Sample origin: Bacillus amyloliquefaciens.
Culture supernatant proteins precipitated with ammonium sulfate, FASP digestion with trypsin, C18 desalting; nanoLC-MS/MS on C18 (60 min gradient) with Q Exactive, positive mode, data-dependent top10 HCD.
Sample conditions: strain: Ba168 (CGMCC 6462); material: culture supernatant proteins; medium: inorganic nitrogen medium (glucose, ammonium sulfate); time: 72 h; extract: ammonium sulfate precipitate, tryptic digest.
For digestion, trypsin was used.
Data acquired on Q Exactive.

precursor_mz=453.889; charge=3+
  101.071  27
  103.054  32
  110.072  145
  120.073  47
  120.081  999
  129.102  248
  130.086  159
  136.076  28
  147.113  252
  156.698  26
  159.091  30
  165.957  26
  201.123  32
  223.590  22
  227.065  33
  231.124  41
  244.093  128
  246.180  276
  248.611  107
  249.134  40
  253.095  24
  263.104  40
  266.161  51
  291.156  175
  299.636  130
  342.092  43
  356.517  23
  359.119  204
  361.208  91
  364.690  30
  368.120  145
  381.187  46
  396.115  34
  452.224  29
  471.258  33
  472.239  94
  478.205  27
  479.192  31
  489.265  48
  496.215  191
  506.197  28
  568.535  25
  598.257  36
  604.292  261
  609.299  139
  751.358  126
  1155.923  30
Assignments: 147.113 [y1] | 246.180 [y2] | 361.208 [y3] | 489.265 [y4] | 604.292 [y5] | 751.358 [y6] | 266.161 [b2] | 381.187 [b3] | 496.215 [b4] | 248.611 [b4^2] | 609.299 [b5] | 129.102 [y1-H2O] | 130.086 [y1-NH3] | 471.258 [y4-H2O] | 472.239 [y4-NH3] | 249.134 [b2-NH3] | 478.205 [b4-H2O] | 479.192 [b4-NH3] | 244.093 [int. DQ] | 253.095 [int. HD] | 263.104 [int. FD] | 359.119 [int. DQD] | 368.120 [int. HDD] | 101.071 [immonium Q] | 110.072 [immonium H] | 120.081 [immonium F]
Best candidate: KHDDLFDQDVK
Reliability: firm
Runners-up: nothing close
Elemental formula: C59H90N16O21
Calculated mass: 1358.6466 Da
Intensity explained: 81%
Backbone bonds with an ion: 9 of 10
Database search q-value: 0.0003